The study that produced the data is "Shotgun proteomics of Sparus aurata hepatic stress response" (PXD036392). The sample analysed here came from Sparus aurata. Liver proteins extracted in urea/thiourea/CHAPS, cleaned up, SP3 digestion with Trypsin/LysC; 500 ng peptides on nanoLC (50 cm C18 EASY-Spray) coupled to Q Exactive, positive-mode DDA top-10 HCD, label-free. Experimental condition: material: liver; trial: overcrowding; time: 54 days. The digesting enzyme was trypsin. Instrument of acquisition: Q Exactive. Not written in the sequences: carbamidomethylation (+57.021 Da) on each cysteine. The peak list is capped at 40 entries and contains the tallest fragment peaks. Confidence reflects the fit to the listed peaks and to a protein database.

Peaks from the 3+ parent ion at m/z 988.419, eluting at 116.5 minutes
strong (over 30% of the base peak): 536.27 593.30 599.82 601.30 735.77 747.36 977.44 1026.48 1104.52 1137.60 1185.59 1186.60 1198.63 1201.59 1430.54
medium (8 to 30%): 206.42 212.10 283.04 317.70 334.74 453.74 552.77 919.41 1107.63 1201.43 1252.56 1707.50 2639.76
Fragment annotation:
y4	536.27
y6	747.36
y9++	552.77
y10	1201.59
y10++	601.30
y10-CH4SO	1137.60
Top candidate: KPEDWDEDMDGEWEPPM[Oxidation]IPNPEYK, probability 0.50; else KPEDWDEDM[Oxidation]DGEWEPPMIPNPEYK, probability 0.05